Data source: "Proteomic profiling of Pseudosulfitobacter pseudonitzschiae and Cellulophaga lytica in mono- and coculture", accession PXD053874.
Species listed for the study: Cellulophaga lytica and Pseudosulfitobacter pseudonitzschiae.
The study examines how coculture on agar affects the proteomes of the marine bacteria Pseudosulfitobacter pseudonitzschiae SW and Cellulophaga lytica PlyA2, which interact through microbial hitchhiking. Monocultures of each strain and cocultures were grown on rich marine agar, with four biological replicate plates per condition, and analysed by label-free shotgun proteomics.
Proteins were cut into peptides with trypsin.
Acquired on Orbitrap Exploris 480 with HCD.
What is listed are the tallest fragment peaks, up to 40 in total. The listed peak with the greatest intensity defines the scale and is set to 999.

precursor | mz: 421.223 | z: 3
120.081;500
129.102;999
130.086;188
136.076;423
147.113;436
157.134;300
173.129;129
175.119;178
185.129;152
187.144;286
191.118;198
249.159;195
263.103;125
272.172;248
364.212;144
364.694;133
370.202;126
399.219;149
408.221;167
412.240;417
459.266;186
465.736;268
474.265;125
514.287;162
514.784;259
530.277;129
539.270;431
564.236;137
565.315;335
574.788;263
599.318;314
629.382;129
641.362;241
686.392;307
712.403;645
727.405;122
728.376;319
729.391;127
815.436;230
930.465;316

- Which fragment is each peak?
  - y1, 175.119
- y2, 272.172
- y6, 686.392
- y7, 815.436
- y7²⁺, 408.221
- y8, 930.465
- y8²⁺, 465.736
- y9²⁺, 539.270
- y10²⁺, 574.788
- b2, 185.129
- y7-H2O²⁺, 399.219
- a2, 157.134
- imm F, 120.081

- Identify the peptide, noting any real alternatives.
  LAFDEGTQKPR (confidence 0.99)

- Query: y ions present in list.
  y1, y2, y6, y7, y8, y9 and y10.

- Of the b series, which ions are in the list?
  b2.

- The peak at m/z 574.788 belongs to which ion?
  m/z 574.788 corresponds to y10²⁺, i.e. the last 10 residues (AFDEGTQKPR), charge 2+.

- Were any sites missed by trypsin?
  Count: 0.